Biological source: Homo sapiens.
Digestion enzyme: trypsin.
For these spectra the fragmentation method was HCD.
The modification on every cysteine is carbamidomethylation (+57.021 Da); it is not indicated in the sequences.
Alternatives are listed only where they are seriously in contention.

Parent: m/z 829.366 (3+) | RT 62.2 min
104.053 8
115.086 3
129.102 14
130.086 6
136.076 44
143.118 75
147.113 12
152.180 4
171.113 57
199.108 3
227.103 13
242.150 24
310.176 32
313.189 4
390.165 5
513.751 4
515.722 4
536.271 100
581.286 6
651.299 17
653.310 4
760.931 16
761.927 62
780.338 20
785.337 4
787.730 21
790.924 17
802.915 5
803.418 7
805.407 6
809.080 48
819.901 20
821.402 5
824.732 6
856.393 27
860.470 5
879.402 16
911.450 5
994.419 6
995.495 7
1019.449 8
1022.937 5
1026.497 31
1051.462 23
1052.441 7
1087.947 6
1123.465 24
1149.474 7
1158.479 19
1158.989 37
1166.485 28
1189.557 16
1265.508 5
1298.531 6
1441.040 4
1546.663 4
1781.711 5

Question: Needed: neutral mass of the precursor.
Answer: 2485.076 Da = 3 × (m/z − 1.00728).

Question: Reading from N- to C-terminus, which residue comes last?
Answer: K, lysine.

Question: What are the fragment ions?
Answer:
- immonium M, 104.053
- y1-H2O, 129.102
- y1-NH3, 130.086
- immonium Y, 136.076
- a2, 143.118
- y1, 147.113
- b2, 171.113
- PE-CO internal, 199.108
- PE internal, 227.103
- b3, 242.150
- y2, 310.176
- b4, 313.189
- PEY internal, 390.165
- b10^2+, 513.751
- y4, 536.271
- y5, 651.299
- y6, 780.338
- y7, 879.402
- y17^2+, 1022.937
- b10, 1026.497
- y9, 1051.462
- y20^2+, 1158.479
- y20^2+ 13C, 1158.989
- y10, 1166.485
- b11, 1189.557

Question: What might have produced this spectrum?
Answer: AVAAEQRANDYMDGDVEDPEYK
Probability correct: 0.99
Next best: -